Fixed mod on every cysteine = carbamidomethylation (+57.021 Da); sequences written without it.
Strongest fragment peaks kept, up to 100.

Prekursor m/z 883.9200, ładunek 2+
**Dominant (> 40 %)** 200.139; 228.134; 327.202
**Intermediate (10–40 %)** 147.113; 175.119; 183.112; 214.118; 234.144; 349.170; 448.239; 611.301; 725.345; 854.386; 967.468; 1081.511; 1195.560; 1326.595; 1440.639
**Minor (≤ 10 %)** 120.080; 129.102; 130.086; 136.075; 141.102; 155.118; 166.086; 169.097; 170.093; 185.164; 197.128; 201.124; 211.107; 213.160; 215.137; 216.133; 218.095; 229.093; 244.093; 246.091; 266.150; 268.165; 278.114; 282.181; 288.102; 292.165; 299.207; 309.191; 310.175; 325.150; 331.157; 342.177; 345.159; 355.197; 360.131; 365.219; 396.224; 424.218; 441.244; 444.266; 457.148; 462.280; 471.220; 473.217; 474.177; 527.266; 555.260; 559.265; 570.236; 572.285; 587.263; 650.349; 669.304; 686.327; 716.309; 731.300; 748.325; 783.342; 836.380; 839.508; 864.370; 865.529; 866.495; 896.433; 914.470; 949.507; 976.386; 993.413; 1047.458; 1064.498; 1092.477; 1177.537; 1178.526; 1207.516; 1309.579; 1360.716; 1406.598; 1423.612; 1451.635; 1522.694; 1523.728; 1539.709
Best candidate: NLVNMNNIENYVDSK
Conf.: near certain, 99%
Mods: none; Intensity explained: 81%; Cleavages seen: 13 of 14; Source protein: Fibroleukin (FGL2, Q14314); Residues: 162-176; Taxon: Homo sapiens
Peak labels: {"129.10": "y1-18", "130.09": "y1-17", "136.08": "imm(Y)", "147.11": "y1", "185.16": "LV-28 internal", "200.14": "a2", "211.11": "b2-17", "213.16": "LV internal", "214.12": "VN internal", "216.13": "y2-18", "218.10": "NM-28 internal", "228.13": "b2", "229.09": "NN internal", "234.14": "y2", "244.09": "EN internal", "246.09": "NM internal", "278.11": "NY internal", "299.21": "a3", "309.19": "b3-18", "310.18": "b3-17", "327.20": "b3", "331.16": "y3-18", "342.18": "NNI internal", "345.16": "VNM internal", "349.17": "y3", "360.13": "NMN internal", "424.22": "b4-17", "441.24": "b4", "448.24": "y4", "471.22": "NNIE internal", "473.22": "MNNI internal", "474.18": "NMNN internal", "555.26": "b5-17", "572.29": "b5", "611.30": "y5", "669.30": "b6-17", "686.33": "b6", "725.35": "y6", "783.34": "b7-17", "836.38": "y7-18", "854.39": "y7", "896.43": "b8-17", "967.47": "y8", "1081.51": "y9", "1177.54": "y10-18", "1178.53": "y10-17", "1195.56": "y10", "1309.58": "y11-17", "1326.60": "y11", "1423.61": "y12-17", "1440.64": "y12", "1539.71": "y13"}

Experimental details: The sample material stems from Homo sapiens. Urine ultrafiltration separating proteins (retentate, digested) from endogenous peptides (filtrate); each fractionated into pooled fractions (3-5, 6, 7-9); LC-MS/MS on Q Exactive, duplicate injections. Sample conditions: material: urine; clinical group: healthy; extract: protein fraction (ultrafiltration retentate, digested); fraction: fraction 3-5; method: LC-MS/MS, Q Exactive. MS2 fragmentation method: HCD.